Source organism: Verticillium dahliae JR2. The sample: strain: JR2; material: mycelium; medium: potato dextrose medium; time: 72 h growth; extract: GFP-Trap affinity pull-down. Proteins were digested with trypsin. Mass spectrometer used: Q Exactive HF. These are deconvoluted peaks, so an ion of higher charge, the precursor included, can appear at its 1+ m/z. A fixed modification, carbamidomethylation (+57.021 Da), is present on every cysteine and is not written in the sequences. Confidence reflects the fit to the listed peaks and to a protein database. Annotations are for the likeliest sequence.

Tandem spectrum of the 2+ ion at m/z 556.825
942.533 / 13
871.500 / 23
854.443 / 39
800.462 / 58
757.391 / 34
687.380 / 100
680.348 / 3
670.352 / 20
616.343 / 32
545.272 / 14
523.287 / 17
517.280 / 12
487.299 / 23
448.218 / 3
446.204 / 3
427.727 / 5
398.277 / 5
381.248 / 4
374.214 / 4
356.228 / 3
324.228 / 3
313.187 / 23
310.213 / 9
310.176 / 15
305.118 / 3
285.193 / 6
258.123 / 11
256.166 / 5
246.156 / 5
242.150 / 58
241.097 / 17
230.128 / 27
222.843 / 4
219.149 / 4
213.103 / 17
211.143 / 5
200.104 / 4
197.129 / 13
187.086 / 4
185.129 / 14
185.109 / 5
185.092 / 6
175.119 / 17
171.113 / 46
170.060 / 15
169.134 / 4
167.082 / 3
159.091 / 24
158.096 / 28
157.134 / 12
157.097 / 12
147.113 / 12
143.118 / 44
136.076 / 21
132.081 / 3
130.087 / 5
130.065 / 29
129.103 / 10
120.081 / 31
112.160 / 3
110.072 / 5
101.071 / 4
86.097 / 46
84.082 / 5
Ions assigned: 86.097 (L/I immonium) | 101.071 (Q immonium) | 143.118 (a2+) | 157.134 (int. LA-CO) | 171.113 (b2+) | 175.119 (y1+) | 185.129 (int. LA) | 200.104 (int. QA) | 242.150 (b3+) | 246.156 (y2+) | 256.166 (int. LAA) | 285.193 (a4+) | 313.187 (b4+) | 374.214 (y3+) | 487.299 (y4+) | 616.343 (y5+) | 670.352 (y6-NH3+) | 687.380 (y6+) | 800.462 (y7+) | 871.500 (y8+) | 942.533 (y9+)
Peptide call: GLAALAEIQAR (almost certain, 99%)
Modified residues: none
Formula: C48H85N15O15
Calculated mass: 1111.6350 Da
Matched intensity: 53%
Backbone bonds with an ion: 9 of 10
From protein: Short chain dehydrogenase (BJF96_g10302, A0AA45AH17)
Organism: Verticillium dahliae
Observed mass: 1111.635 Da